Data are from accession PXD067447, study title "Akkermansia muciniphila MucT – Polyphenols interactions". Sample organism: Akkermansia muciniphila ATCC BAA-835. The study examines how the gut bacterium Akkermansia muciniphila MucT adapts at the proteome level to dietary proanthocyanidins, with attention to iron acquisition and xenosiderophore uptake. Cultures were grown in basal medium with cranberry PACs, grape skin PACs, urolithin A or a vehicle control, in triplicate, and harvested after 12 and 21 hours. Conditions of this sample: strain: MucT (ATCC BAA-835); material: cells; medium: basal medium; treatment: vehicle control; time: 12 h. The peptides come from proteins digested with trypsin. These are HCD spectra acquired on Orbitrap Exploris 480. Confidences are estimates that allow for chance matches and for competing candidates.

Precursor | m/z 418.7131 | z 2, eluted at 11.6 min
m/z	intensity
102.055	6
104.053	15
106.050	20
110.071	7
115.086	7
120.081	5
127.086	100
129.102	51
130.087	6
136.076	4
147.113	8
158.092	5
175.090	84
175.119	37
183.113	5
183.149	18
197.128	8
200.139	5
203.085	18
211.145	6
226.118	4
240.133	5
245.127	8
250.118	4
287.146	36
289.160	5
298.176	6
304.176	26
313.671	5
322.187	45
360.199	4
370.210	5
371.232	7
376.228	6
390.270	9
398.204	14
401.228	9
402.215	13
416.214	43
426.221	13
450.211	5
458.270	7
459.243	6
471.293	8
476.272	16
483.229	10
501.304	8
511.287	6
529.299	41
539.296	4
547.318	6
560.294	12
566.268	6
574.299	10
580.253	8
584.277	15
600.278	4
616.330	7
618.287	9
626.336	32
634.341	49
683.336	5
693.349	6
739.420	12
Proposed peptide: AMSAKELS
Conf.: confident, 99%
Lower-ranked matches: n/a
Modified residues: none | Calculated mass: 835.4110 Da | Precursor mass error: +0.8 ppm | Explained intensity: 34% | Cleavages seen: 5 of 7 | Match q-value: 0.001 | Source protein: Large ribosomal subunit protein uL29 (rpmC, B2UMT1) | Taxon: Akkermansia muciniphila | Neutral mass: 835.412 Da | Termini: one end was not made by the enzyme | Order not shown by the fragments: A1-M2, S3-A4
Fragment annotation:
102.055	6	imm. E
104.053	15	imm. M
106.050	20	y1
110.071	7	?
115.086	7	?
120.081	5	?
127.086	100	?
129.102	51	?
130.087	6	?
136.076	4	?
147.113	8	?
158.092	5	?
175.090	84	a2
175.119	37	?
183.113	5	?
183.149	18	?
197.128	8	?
200.139	5	?
203.085	18	b2
211.145	6	?
226.118	4	?
240.133	5	?
245.127	8	b5(2+)
250.118	4	?
287.146	36	?
289.160	5	?
298.176	6	?
304.176	26	?
313.671	5	?
322.187	45	?
360.199	4	?
370.210	5	?
371.232	7	int KEL
376.228	6	?
390.270	9	?
398.204	14	?
401.228	9	?
402.215	13	?
416.214	43	int SAKE
426.221	13	?
450.211	5	?
458.270	7	?
459.243	6	y4-NH3
471.293	8	?
476.272	16	y4
483.229	10	?
501.304	8	?
511.287	6	?
529.299	41	y5-H2O
539.296	4	?
547.318	6	?
560.294	12	?
566.268	6	?
574.299	10	?
580.253	8	?
584.277	15	?
600.278	4	b6-H2O
616.330	7	y6-H2O
618.287	9	b6
626.336	32	?
634.341	49	y6
683.336	5	?
693.349	6	?
739.420	12	?